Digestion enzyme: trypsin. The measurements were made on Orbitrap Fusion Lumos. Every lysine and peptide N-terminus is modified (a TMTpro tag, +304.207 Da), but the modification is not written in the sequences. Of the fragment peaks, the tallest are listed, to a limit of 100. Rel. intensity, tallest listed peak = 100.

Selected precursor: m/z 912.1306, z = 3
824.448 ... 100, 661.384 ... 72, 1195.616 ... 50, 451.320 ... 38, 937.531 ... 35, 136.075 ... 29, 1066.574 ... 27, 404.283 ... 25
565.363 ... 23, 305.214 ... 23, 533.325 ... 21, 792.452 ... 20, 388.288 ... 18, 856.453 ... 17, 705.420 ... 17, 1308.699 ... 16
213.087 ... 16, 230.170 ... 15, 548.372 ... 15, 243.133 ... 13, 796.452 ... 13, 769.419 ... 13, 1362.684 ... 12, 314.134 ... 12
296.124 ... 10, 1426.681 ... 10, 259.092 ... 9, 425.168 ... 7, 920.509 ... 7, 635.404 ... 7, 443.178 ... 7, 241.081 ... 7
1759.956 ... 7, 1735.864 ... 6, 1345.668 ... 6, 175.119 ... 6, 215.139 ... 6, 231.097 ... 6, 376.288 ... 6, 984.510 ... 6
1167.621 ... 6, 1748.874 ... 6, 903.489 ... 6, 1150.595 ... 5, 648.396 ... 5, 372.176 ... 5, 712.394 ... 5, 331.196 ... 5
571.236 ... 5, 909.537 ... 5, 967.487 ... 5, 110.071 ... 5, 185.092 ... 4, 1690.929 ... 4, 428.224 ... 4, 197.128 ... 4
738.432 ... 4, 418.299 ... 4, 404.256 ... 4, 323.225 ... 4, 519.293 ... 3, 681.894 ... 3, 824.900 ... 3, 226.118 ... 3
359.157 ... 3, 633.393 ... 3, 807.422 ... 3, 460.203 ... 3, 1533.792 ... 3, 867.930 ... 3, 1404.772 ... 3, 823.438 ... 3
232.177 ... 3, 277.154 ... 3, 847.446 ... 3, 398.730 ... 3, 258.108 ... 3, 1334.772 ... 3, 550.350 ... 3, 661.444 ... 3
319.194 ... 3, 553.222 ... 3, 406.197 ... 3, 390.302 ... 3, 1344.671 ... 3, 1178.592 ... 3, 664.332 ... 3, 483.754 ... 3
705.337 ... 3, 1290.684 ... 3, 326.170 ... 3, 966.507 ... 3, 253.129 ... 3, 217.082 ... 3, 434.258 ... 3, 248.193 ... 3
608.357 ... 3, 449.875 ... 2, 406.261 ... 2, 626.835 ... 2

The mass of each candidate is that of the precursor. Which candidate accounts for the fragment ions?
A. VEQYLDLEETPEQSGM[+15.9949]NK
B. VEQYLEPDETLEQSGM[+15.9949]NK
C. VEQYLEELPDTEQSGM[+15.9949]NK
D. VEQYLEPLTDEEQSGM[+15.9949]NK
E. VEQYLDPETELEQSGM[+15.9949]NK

C - VEQYLEELPDTEQSGM[+15.9949]NK. The number of matched b and y ions is 11 for A, 12 for B, 15 for C, 12 for D and 11 for E.

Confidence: high
Matched peaks:
136.075  imm Y
185.092  int(PD-CO)
213.087  int(PD)
215.139  int(LE-CO)
217.082  int(DT)
231.097  int(TE)
241.081  int(EE-H2O)
243.133  int(LE)
258.108  int(EQ)
259.092  int(EE)
277.154  int(YL)
296.124  int(PDT-H2O)
305.214  intact tag
314.134  int(PDT)
326.170  int(LPD)
359.157  int(TEQ)
372.176  int(LEE)
376.288  a(1)
404.283  b(1)
406.197  int(YLE)
443.178  int(PDTE)
451.320  y(1)
483.754  y(6)-H2O++
533.325  b(2)
565.363  y(2)
571.236  int(PDTEQ)
633.393  a(3)
648.396  y(3)-CH4SO
661.384  b(3)
705.337  y(10)-NH3++
705.420  y(4)-CH4SO
712.394  y(3)
769.419  y(4)
792.452  y(5)-CH4SO
796.452  a(4)
807.422  b(4)-NH3
824.448  b(4)
856.453  y(5)
909.537  a(5)
920.509  b(5)-NH3
937.531  b(5)
966.507  y(6)-H2O
967.487  y(6)-NH3
984.510  y(6)
1066.574  b(6)
1150.595  y(8)-CH4SO
1167.621  a(7)
1178.592  b(7)-NH3
1195.616  b(7)
1290.684  b(8)-H2O
1308.699  b(8)
1362.684  y(10)-CH4SO
1426.681  y(10)